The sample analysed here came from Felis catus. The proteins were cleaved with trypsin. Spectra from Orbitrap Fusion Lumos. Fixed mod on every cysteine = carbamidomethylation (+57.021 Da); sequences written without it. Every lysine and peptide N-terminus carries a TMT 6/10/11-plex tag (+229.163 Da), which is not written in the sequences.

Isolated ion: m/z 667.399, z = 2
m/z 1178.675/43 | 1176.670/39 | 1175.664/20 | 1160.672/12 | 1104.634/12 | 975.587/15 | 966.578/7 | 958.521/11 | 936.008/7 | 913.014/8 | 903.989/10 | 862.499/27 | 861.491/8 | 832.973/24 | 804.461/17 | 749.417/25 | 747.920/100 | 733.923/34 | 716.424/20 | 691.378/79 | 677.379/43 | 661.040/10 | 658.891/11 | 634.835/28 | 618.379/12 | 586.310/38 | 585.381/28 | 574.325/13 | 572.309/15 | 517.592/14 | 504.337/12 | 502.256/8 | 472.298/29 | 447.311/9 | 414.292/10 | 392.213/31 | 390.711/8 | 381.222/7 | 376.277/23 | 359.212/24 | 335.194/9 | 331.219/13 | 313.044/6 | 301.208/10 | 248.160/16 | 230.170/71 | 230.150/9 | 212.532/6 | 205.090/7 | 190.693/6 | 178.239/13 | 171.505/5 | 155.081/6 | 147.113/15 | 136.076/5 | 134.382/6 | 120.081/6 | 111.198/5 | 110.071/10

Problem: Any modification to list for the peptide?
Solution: None to report.

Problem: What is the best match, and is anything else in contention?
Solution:
1. ELLMNQK, confident

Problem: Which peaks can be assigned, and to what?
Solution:
  376.277 y1
  504.337 y2
  618.379 y3
  749.417 y4
  862.499 y5
  975.587 y6
  359.212 b1
  472.298 b2
  585.381 b3
  716.424 b4
  958.521 b6
  331.219 a1
  658.891 parent-NH3^2+
  230.170 intact tag